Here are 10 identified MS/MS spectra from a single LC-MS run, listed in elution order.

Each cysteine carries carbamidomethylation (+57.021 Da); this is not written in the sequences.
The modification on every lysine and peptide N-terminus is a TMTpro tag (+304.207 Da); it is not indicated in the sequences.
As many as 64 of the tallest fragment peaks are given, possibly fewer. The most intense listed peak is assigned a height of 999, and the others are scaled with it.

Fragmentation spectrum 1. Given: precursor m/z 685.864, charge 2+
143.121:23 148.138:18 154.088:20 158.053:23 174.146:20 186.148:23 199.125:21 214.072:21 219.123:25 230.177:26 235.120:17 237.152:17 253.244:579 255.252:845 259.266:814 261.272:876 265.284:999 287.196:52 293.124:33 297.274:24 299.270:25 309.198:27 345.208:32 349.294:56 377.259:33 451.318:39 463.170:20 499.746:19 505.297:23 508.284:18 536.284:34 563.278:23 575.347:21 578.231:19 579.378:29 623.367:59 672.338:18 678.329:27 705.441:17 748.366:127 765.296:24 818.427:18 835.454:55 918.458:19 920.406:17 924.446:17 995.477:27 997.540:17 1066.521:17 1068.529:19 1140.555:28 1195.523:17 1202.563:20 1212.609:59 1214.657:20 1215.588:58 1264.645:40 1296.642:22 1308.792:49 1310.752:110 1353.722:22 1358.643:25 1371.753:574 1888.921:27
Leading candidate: ACPDGDK [highly likely, 90%]
Measured neutral mass: 1369.713 Da
Fragment annotation: 451.318 y1+ | 623.367 y3+ | 835.454 y5+ | 995.477 y6+ | 536.284 b2+ | 748.366 b4+ | 920.406 b6+ | 818.427 y5-NH3+ | 508.284 a2+

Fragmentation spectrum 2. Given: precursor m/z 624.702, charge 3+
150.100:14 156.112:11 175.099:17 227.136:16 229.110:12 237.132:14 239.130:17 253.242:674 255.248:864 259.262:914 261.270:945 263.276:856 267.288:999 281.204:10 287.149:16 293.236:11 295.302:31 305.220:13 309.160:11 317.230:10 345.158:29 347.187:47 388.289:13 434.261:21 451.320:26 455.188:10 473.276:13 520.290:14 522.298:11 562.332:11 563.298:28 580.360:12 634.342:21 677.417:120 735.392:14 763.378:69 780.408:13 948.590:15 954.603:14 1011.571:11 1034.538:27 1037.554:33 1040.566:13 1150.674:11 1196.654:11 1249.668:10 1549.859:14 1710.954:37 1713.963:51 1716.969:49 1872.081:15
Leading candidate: EEAEKPEK [highly likely, 90%]
Measured neutral mass: 1871.084 Da
Fragment annotation: 451.320 y1+ | 580.360 y2+ | 677.417 y3+ | 434.261 b1+ | 563.298 b2+ | 634.342 b3+ | 763.378 b4+ | 1872.081 precursor+

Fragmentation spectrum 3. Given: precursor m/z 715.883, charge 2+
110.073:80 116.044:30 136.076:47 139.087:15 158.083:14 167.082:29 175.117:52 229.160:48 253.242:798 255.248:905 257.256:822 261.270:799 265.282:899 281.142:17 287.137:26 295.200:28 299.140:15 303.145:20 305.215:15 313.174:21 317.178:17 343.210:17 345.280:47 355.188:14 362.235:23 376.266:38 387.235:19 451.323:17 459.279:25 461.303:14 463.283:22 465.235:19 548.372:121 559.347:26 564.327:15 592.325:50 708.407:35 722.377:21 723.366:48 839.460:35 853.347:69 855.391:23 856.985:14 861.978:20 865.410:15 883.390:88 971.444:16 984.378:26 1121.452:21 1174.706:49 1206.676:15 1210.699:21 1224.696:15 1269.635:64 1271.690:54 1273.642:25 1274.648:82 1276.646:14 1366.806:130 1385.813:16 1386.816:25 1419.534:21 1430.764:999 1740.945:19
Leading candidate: GTEMCPK [highly likely, 90%]
Measured neutral mass: 1429.751 Da
Fragment annotation: 451.323 y1+ | 548.372 y2+ | 708.407 y3+ | 362.235 b1+ | 463.283 b2+ | 592.325 b3+ | 723.366 b4+ | 883.390 b5+ | 564.327 a3+ | 1430.764 precursor+ | 305.215 whole tag

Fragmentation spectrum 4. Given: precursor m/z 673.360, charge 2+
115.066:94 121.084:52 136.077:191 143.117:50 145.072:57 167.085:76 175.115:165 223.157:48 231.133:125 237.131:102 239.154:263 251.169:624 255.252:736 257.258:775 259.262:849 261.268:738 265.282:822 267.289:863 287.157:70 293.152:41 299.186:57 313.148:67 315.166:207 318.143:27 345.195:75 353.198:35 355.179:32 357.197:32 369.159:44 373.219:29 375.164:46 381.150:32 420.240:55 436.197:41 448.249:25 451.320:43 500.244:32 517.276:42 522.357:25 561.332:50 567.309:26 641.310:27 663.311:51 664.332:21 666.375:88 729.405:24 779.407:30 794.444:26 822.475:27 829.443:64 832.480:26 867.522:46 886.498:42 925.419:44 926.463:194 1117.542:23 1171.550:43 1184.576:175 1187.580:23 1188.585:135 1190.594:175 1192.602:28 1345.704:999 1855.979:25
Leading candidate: DFVYPSSAR [highly likely, 90%]
Measured neutral mass: 1344.705 Da
Fragment annotation: 517.276 y5+ | 779.407 y7+ | 926.463 y8+ | 420.240 b1+ | 567.309 b2+ | 666.375 b3+ | 829.443 b4+ | 500.244 y5-NH3+ | 663.311 y6-NH3+ | 1345.704 precursor+ | 136.077 imm(Y)

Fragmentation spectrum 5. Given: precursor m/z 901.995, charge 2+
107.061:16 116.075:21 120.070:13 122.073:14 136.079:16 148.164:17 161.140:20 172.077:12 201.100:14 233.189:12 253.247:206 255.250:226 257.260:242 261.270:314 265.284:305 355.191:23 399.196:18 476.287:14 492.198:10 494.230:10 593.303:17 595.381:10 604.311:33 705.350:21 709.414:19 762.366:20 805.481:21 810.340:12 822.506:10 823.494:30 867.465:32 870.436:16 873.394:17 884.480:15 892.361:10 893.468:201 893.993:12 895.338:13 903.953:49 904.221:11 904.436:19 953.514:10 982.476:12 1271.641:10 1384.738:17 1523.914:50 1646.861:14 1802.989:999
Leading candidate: NGNDYIINGSK [highly likely, 90%]
Measured neutral mass: 1801.975 Da
Fragment annotation: 595.381 y3+ | 709.414 y4+ | 822.506 y5+ | 1384.738 y10+ | 476.287 b2+ | 705.350 b4+ | 805.481 y5-NH3+ | 893.468 precursor-NH3++ | 1802.989 precursor+

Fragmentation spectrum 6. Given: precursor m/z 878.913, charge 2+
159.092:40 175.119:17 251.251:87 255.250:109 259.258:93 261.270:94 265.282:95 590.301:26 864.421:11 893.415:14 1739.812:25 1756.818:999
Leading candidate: SGNWDSTDAWGTR [highly likely, 90%]
Measured neutral mass: 1755.811 Da
Fragment annotation: 175.119 y1+ | 590.301 y5+ | 893.415 y8+ | 864.421 b5+ | 1756.818 precursor+ | 159.092 imm(W)

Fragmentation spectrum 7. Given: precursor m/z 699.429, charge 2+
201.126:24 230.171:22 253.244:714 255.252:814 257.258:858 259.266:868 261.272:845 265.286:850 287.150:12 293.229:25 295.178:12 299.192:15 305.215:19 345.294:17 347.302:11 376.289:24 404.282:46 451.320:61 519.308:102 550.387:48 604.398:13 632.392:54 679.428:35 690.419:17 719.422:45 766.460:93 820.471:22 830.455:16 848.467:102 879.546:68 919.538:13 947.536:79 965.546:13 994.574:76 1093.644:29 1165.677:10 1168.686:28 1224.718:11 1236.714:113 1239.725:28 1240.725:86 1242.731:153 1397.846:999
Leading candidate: VDISEVK [highly likely, 90%]
Measured neutral mass: 1396.843 Da
Fragment annotation: 451.320 y1+ | 550.387 y2+ | 679.428 y3+ | 766.460 y4+ | 879.546 y5+ | 994.574 y6+ | 404.282 b1+ | 519.308 b2+ | 632.392 b3+ | 719.422 b4+ | 848.467 b5+ | 947.536 b6+ | 830.455 b5-H2O+ | 376.289 a1+ | 604.398 a3+ | 820.471 a5+ | 919.538 a6+ | 690.419 precursor-H2O++ | 1397.846 precursor+ | 305.215 whole tag

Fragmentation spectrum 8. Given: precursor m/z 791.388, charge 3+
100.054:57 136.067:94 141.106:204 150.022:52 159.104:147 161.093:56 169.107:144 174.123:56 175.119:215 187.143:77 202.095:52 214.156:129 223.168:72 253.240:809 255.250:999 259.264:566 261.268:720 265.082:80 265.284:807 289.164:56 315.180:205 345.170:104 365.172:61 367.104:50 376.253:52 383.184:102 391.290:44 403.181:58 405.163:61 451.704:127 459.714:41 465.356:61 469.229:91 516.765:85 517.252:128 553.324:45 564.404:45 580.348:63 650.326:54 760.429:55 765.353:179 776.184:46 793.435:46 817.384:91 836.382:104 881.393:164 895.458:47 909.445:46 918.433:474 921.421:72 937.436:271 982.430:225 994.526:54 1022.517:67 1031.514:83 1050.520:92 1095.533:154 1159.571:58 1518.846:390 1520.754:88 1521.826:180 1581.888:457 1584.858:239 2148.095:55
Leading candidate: ACNDATLVQITSNM(ox)DSVGR [highly likely, 90%]
Measured neutral mass: 2371.142 Da
Fragment annotation: 175.119 y1+ | 982.430 y9+ | 376.253 b1+ | 650.326 b3+ | 765.353 b4+ | 836.382 b5+ | 937.436 b6+ | 1050.520 b7+ | 817.384 y8-CH4SO+ | 918.433 y9-CH4SO+ | 1031.514 y10-CH4SO+ | 1159.571 y11-CH4SO+ | 909.445 a6+

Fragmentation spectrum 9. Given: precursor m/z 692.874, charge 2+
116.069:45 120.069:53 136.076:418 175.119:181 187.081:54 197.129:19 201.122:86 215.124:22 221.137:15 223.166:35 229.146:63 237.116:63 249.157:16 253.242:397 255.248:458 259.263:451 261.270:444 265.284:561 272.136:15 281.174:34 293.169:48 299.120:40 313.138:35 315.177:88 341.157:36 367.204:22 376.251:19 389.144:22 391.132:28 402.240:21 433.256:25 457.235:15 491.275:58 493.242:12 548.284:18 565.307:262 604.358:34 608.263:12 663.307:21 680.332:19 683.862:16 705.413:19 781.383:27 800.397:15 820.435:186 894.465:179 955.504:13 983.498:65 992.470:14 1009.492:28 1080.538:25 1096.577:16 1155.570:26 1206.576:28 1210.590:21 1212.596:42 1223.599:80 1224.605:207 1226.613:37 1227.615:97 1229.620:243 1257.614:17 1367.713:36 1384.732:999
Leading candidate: ADLTDYLNR [almost certain, 99%]
Measured neutral mass: 1383.733 Da
Fragment annotation: 175.119 y1+ | 402.240 y3+ | 565.307 y4+ | 680.332 y5+ | 781.383 y6+ | 894.465 y7+ | 1009.492 y8+ | 376.251 b1+ | 491.275 b2+ | 604.358 b3+ | 705.413 b4+ | 820.435 b5+ | 983.498 b6+ | 1096.577 b7+ | 272.136 y2-NH3+ | 548.284 y4-NH3+ | 663.307 y5-NH3+ | 992.470 y8-NH3+ | 955.504 a6+ | 683.862 precursor-H2O++ | 1384.732 precursor+ | 136.076 imm(Y)

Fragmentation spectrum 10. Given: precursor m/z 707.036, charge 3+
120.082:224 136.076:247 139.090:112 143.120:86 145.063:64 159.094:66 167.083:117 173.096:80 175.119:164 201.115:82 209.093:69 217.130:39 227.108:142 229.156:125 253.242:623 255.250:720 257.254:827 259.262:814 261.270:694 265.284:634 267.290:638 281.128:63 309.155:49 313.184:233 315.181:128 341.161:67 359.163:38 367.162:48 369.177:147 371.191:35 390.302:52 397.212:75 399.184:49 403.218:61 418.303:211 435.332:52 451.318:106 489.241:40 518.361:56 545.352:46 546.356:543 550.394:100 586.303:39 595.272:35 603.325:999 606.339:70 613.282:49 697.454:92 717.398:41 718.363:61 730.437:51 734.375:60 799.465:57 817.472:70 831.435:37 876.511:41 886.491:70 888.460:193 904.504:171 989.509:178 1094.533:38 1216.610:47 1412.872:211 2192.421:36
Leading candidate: LQPSSSPETGLDPFPSR [almost certain, 99%]
Measured neutral mass: 2118.086 Da
Fragment annotation: 175.119 y1+ | 603.325 y5+ | 718.363 y6+ | 831.435 y7+ | 888.460 y8+ | 989.509 y9+ | 418.303 b1+ | 546.356 b2+ | 730.437 b4+ | 817.472 b5+ | 904.504 b6+ | 489.241 y4-NH3+ | 586.303 y5-NH3+ | 799.465 b5-H2O+ | 886.491 b6-H2O+ | 390.302 a1+ | 518.361 a2+ | 876.511 a6+ | 613.282 internal PETGLD | 120.082 imm(F)

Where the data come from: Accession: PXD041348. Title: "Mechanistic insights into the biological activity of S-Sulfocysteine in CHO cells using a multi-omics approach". The origin of the sample is Cricetulus griseus. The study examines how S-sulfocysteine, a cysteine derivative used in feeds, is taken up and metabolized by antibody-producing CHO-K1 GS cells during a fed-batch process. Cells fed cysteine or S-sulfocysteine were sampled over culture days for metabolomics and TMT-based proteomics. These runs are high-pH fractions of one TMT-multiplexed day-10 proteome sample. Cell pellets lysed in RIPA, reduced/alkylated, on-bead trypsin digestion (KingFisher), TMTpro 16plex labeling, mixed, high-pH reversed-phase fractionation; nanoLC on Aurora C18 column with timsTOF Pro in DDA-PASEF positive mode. The sample: run type: fraction series; strain: CHO-K1 GS; material: cells; extract: tryptic peptides, high pH reversed-phase fraction; fraction: fraction 2. Digestion was done with trypsin. Which instrument? timsTOF Pro.